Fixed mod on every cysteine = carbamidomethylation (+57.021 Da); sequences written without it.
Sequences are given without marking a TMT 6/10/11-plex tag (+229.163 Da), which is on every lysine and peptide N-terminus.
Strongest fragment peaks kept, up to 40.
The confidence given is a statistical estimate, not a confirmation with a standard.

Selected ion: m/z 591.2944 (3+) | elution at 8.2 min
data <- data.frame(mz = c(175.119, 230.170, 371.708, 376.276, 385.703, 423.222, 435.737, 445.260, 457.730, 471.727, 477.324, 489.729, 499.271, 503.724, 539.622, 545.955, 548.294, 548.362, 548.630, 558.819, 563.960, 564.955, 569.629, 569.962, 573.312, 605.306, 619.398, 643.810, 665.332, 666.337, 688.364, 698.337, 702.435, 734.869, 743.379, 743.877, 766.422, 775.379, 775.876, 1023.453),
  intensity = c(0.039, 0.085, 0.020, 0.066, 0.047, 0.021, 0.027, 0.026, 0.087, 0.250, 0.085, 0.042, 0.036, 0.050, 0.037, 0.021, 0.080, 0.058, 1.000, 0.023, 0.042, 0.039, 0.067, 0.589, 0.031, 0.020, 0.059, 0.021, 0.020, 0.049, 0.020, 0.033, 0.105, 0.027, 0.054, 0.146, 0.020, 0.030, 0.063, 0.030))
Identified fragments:
mz,ion
376.276,y1
477.324,y2
548.362,y3
619.398,y4
766.422,y5
605.306,y9^2
698.337,y11^2
503.724,b7^2
702.435,y5-64
573.312,y9-64^2
666.337,y11-64^2
499.271,b3-64
569.962,prec-64^3
230.170,cleaved tag
Putative peptide: M[Oxidation]ADRDGDM[Oxidation]AATK 90%
Molecular formula: C65[13C]8H124N18[15N]2O26S2 | Theoretical neutral mass: 1770.8646 Da | Error: -1.8 ppm | Explained intensity: 36% | Protein match: Reticulocalbin-3 (LOC107050717, A0A8V0XAM1) | Observed mass: 1770.861 Da

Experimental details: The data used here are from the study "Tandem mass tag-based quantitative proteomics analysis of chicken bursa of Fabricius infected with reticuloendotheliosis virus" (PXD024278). Species of origin: Gallus gallus. Sample conditions: strain: specific-pathogen-free chicken; material: bursa of Fabricius; fraction: 5. The protease used was trypsin. Instrument used: Q Exactive Plus. Fragmentation used: HCD.